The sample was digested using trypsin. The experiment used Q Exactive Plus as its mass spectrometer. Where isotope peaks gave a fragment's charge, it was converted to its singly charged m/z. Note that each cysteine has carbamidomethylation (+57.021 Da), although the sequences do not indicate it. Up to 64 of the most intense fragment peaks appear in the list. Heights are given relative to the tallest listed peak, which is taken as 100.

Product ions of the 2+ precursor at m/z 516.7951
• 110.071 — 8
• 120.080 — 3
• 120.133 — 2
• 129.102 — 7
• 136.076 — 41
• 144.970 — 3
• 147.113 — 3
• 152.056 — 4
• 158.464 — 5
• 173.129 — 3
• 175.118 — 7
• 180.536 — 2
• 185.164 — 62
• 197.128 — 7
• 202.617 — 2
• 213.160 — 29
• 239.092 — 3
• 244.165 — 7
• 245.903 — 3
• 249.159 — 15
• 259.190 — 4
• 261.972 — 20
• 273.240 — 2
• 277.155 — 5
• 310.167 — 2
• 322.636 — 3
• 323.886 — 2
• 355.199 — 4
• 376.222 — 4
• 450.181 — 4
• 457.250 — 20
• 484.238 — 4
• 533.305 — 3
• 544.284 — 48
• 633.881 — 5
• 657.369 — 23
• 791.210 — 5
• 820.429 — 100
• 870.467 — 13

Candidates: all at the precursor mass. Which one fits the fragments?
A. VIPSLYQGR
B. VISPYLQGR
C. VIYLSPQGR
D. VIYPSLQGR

Chosen: C (VIYLSPQGR).

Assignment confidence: 99%
Matched peaks: 136.08: immonium Y, 175.12: y1, 185.16: a2, 213.16: b2, 249.16: internal-IY-28, 277.16: internal-IY, 376.22: b3, 457.25: y4, 544.28: y5, 657.37: y6, 820.43: y7